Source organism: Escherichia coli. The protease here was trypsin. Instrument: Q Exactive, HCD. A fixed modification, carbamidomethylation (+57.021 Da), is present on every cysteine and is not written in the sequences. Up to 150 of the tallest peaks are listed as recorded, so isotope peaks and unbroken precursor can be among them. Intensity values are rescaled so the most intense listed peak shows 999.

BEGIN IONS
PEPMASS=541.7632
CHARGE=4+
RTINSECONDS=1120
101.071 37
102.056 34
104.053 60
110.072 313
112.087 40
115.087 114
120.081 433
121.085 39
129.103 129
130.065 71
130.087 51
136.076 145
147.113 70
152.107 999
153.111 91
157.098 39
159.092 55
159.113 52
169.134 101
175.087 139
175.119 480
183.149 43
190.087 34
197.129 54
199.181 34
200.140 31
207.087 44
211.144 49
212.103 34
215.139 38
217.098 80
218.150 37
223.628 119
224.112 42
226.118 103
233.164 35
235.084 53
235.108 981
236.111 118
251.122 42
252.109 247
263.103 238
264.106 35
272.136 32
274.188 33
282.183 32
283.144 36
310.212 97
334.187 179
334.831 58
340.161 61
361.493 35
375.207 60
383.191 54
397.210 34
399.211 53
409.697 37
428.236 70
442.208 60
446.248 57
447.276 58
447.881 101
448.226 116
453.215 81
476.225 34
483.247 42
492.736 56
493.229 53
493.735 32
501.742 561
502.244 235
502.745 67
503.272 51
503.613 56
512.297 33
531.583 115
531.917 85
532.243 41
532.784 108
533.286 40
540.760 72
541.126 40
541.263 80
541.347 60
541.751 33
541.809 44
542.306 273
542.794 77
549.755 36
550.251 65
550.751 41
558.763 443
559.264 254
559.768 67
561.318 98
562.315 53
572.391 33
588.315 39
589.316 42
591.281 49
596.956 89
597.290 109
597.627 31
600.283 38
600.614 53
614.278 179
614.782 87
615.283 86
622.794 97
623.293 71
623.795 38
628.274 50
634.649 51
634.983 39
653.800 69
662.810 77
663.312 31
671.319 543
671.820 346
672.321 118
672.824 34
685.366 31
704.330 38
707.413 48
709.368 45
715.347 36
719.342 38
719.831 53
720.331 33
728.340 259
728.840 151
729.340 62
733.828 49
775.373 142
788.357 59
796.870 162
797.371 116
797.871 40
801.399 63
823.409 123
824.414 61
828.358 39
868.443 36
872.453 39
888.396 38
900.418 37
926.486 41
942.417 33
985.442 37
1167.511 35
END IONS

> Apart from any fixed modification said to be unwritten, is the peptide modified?
Affirmative: crotonylation on K4.

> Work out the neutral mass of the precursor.
A neutral mass of 2163.024 Da follows from (m/z − 1.00728) × 4.

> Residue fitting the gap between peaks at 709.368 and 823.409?
Observed difference: 114.041. Matching residue: asparagine (N). Residue mass: 114.043.

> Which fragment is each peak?
175.12: y1 +R
446.25: y3 +RD
223.63: y3++
409.70: y6++ +WAD
453.22: y7++ +S
501.74: y8++ +P
334.83: y8+++
558.76: y9++ +N
622.79: y10++ +Q
671.32: y11++ +P
447.88: y11+++
728.34: y12++ +N
796.87: y13++ +H
531.58: y13+++
596.96: y14+++ +K[+68.0262]
634.65: y15+++ +L
263.10: b2 +DF
709.37: b5 +LK[+68.0262]H
823.41: b6 +N
272.14: y2-H2O
428.24: y3-H2O
888.40: y7-NH3
985.44: y8-NH3
492.74: y8-H2O++
493.23: y8-NH3++
549.76: y9-H2O++
550.25: y9-NH3++
614.28: y10-NH3++
662.81: y11-NH3++
719.34: y12-H2O++
719.83: y12-NH3++
788.36: y13-NH3++
235.11: a2
212.10: internal NP
226.12: internal PQ
252.11: internal HN
310.21: internal LK[+68.0262]
334.19: internal K[+68.0262]H
340.16: internal NPQ
442.21: internal PSWA
561.32: internal LK[+68.0262]HN
101.07: Imm-Q
110.07: Imm-H
112.09: Imm-R-NH3
120.08: Imm-F
159.09: Imm-W
121.09: Imm-F 13C
236.11: a2 13C
264.11: b2 13C
493.74: y8-NH3++ 13C
502.24: y8++ 13C
502.75: y8++ 13C2
531.92: y13+++ 13C
550.75: y9-NH3++ 13C
559.26: y9++ 13C
559.77: y9++ 13C2
597.29: y14+++ 13C
597.63: y14+++ 13C2
614.78: y10-NH3++ 13C
615.28: y10-NH3++ 13C2
623.29: y10++ 13C
623.80: y10++ 13C2
634.98: y15+++ 13C
663.31: y11-NH3++ 13C
671.82: y11++ 13C
672.32: y11++ 13C2
672.82: y11++ 13C3
720.33: y12-NH3++ 13C
728.84: y12++ 13C
729.34: y12++ 13C2
797.37: y13++ 13C
797.87: y13++ 13C2
824.41: b6 13C

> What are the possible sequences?
DFLK[+68.0262]HNPQNPSWADRDR
Confidence: confident, 99%
Not ruled out: none

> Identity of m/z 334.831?
Identity of m/z 334.831: y8+++ - the last 8 residues (PSWADRDR), charge 3+.

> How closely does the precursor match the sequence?
Against the calculated m/z of 541.7634, the error is -0.4 ppm.

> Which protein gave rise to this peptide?
Transketolase 1 (tktA, P27302), residues 43 to 59.